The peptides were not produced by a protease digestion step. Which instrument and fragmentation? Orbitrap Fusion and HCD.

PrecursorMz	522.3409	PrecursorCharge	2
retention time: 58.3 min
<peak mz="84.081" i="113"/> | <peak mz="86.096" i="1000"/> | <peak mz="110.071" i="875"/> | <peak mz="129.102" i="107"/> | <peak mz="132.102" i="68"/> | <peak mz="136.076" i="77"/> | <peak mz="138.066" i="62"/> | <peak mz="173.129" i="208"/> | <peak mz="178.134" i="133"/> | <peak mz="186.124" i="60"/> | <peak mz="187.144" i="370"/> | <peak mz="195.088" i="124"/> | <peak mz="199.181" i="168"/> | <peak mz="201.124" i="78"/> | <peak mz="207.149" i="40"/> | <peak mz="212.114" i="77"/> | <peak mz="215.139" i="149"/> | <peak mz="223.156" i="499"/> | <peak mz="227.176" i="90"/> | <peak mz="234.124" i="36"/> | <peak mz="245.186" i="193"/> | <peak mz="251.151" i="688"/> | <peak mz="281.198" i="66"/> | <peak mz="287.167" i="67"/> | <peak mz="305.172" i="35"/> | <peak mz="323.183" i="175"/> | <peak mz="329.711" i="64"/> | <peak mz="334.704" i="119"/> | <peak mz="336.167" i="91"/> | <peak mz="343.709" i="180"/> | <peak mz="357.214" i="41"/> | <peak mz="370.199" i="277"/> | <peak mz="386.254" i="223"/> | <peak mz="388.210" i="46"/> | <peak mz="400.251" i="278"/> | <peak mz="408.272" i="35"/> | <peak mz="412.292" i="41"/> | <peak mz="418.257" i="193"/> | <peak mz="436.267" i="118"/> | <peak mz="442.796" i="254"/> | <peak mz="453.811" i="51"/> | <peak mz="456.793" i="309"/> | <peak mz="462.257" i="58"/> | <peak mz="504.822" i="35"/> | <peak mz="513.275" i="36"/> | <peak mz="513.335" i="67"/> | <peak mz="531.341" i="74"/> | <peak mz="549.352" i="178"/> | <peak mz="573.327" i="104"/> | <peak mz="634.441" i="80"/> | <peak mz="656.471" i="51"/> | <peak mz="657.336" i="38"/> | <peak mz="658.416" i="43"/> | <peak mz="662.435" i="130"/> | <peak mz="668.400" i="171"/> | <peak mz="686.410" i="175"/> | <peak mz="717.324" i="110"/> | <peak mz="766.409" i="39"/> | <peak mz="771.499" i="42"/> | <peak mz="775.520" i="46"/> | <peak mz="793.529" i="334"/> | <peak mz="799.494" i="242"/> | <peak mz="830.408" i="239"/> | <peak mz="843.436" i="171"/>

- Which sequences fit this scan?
  HLHGKLILL
Confidence: confident, 99%

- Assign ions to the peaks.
  - imm(K-NH3), 84.081
- imm(L/I), 86.096
- imm(H), 110.071
- y1, 132.102
- GK internal, 186.124
- HG internal, 195.088
- a2, 223.156
- y2-H2O, 227.176
- y2, 245.186
- b2, 251.151
- b5++, 287.167
- HGK internal, 323.183
- b6-H2O++, 334.704
- b6++, 343.709
- b3-H2O, 370.199
- b3, 388.210
- b7++, 400.251
- GKLI internal, 412.292
- LHGK internal, 436.267
- y8++, 453.811
- b8++, 456.793
- precursor-H2O++, 513.335
- b5, 573.327
- y6, 656.471
- a6, 658.416
- b6-H2O, 668.400
- b6, 686.410
- a7, 771.499
- y7, 793.529
- b7, 799.494

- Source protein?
  WD repeat-containing protein 43 (WDR43, Q15061), residues 567 to 575.